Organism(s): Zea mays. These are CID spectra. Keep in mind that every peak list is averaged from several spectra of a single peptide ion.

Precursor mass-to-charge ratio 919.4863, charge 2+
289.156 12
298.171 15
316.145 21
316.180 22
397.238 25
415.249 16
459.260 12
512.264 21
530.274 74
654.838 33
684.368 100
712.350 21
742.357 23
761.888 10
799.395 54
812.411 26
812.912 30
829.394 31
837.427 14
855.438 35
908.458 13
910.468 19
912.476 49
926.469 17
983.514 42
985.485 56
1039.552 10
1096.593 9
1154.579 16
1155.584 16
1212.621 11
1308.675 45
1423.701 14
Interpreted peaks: y3 289.156 | b3-H2O 298.171 | TVD internal 316.145 | b3 316.180 | b4-H2O 397.238 | b4 415.249 | y5 459.260 | b5-H2O 512.264 | b5 530.274 | y13++ 654.838 | y7 684.368 | y14++ 712.350 | b7 742.357 | y15++ 761.888 | y8 799.395 | y16++ 812.411 | y16++ M+1 812.912 | b8-H2O 837.427 | b8 855.438 | b9-H2O 908.458 | prec-H2O++ 910.468 | y9 912.476 | b9 926.469 | y10 983.514 | b10 1039.552 | y11 1096.593 | b11 1154.579 | b11 M+1 1155.584 | y13 1308.675 | y14 1423.701
Interpretation: TLTVDPDLALDPQGLGGR [0.99]
PTMs: none
Elemental formula: C79H132N22O28
Calculated monoisotopic mass: 1836.9581 Da
Intensity explained: 89%
Backbone bonds with an ion: 11 of 17
Order not shown by the fragments: T1-L2, P6-D7, P12-Q13, G14-L15, G16-R18